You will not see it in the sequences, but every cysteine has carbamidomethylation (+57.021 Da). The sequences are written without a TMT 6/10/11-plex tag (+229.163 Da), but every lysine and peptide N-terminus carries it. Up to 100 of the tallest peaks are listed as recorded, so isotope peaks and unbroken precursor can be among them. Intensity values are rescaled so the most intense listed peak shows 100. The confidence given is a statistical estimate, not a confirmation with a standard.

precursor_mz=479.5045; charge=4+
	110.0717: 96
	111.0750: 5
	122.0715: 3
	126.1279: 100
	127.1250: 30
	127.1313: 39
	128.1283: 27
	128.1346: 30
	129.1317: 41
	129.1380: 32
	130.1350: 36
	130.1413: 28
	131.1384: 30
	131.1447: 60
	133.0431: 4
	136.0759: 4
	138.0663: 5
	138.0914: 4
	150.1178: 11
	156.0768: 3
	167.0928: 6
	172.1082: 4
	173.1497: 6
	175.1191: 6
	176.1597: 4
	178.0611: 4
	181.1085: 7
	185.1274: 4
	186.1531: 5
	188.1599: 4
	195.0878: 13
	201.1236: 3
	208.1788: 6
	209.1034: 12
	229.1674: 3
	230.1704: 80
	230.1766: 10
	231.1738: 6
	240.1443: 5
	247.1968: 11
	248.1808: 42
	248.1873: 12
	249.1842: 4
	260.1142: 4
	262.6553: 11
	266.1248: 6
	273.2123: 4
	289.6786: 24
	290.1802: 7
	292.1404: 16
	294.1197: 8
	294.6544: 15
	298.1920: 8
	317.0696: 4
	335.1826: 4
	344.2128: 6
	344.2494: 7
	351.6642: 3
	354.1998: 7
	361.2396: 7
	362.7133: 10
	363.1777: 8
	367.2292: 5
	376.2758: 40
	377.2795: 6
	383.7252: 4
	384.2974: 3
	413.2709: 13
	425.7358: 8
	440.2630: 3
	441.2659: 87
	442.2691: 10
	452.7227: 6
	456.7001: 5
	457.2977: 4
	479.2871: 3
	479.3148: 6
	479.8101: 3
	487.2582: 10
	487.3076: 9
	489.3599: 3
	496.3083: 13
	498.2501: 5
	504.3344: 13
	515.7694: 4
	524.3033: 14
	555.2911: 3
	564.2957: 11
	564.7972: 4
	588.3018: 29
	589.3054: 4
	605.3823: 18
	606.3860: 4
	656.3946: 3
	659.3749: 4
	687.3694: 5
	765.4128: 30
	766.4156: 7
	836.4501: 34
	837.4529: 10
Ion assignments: y1 at 376.2758, y2 at 504.3344, y3 at 605.3823, y4 at 765.4128, y5 at 836.4501, y6^2 at 487.2582, y7^2 at 515.7694, y8^2 at 564.2957, b2 at 441.2659, b3 at 588.3018, b4 at 687.3694, y2-NH3 at 487.3076, y8-H2O^2 at 555.2911, b3-CH4SO at 524.3033, a2 at 413.2709, a4 at 659.3749, GH-CO internal at 167.0928, HA-CO internal at 181.1085, GH internal at 195.0878, VT internal at 201.1236, HA internal at 209.1034, GHA internal at 266.1248, PGH internal at 292.1404, PGHA internal at 363.1777, H immonium at 110.0717, C(cam) immonium at 133.0431, intact tag at 230.1704, tag reporter at 126.1279, tag reporter at 127.1250, tag reporter at 127.1313, tag reporter at 128.1283, tag reporter at 128.1346, tag reporter at 129.1317, tag reporter at 129.1380, tag reporter at 130.1350, tag reporter at 130.1413, tag reporter at 131.1384, tag reporter at 131.1447, H immonium+i at 111.0750, intact tag+i at 231.1738, y1+i at 377.2795, b2+i at 442.2691, y8^2+i at 564.7972, b3+i at 589.3054, y3+i at 606.3860, y4+i at 766.4156, y5+i at 837.4529
Proposed peptide: PNM(+15.99)VTPGHACTQK (0.99)
Precursor error: +1.6 ppm; Intensity explained: 75%; From protein: Fructose-bisphosphate aldolase A (ALDOA, P04075); Residues: 231-243; Measured neutral mass: 1913.989 Da

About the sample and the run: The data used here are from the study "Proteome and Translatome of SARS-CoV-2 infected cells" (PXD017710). Source species: Homo sapiens. Sample details: run type: fraction series; material: cells; fraction: 6. The enzyme used for digestion was trypsin. Instrument = Q Exactive HF; fragmentation = HCD.